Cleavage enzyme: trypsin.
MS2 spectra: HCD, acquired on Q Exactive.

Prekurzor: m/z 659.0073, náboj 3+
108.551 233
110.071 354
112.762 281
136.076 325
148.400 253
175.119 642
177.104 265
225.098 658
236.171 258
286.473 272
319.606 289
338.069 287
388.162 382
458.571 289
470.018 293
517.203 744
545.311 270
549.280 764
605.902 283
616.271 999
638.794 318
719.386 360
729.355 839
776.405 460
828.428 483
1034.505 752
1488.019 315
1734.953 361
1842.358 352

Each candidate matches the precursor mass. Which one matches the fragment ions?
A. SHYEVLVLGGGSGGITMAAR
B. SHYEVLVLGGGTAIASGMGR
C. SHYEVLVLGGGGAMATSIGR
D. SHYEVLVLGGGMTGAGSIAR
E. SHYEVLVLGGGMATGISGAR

A - SHYEVLVLGGGSGGITMAAR. Matched b and y ions by option: 11 for A, 8 for B, 8 for C, 8 for D and 8 for E.

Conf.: near certain
Peak annotations: {"175.119": "y1", "549.280": "y5", "719.386": "y7", "776.405": "y8", "1034.505": "y12", "225.098": "b2", "388.162": "b3", "517.203": "b4", "616.271": "b5", "729.355": "b6", "828.428": "b7", "110.071": "immonium H", "136.076": "immonium Y"}